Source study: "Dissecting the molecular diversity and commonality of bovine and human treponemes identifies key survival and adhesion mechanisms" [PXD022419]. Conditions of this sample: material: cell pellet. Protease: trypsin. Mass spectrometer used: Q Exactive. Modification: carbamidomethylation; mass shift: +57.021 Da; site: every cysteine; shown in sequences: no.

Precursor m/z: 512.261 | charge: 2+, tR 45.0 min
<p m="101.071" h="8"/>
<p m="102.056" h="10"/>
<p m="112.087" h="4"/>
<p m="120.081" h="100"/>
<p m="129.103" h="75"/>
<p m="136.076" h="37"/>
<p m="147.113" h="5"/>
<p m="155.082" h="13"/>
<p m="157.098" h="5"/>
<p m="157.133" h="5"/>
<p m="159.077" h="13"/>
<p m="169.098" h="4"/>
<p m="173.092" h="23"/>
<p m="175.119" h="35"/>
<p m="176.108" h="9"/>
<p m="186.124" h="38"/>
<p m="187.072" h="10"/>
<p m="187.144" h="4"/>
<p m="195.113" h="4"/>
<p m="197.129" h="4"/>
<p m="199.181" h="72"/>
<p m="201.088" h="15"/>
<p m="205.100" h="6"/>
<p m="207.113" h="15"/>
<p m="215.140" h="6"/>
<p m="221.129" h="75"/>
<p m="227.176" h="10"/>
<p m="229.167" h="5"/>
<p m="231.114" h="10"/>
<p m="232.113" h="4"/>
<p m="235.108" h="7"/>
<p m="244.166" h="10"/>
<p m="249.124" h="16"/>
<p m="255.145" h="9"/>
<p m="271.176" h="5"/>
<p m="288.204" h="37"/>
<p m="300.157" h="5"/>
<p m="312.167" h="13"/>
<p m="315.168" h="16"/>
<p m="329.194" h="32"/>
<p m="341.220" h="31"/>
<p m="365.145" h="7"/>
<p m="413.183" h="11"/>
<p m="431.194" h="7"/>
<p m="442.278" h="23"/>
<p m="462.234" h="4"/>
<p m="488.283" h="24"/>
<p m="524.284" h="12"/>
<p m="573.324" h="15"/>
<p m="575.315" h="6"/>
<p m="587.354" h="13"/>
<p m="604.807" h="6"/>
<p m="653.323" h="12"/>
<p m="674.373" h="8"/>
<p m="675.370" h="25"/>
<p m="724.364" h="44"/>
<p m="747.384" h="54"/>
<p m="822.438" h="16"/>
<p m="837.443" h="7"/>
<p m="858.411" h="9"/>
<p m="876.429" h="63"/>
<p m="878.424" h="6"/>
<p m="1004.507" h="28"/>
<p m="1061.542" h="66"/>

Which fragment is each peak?
m/z 175.119: y(1)
m/z 524.284: y(4)
m/z 653.323: y(5)
m/z 724.364: y(6)
m/z 837.443: y(7)
m/z 187.072: b(2)
m/z 300.157: b(3)
m/z 159.077: a(2)
m/z 102.056: imm E
m/z 112.087: imm R-NH3
m/z 120.081: imm F

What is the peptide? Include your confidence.
DAIAEFTTR (0.99)
Apparently also in the isolation window: IITFGKECVAELR (3+), giving b(2) 227.176, y(2) 288.204, y(4) 488.283, y(5) 587.354, y(6) 747.384, y(7) 876.429, y(9) 1061.542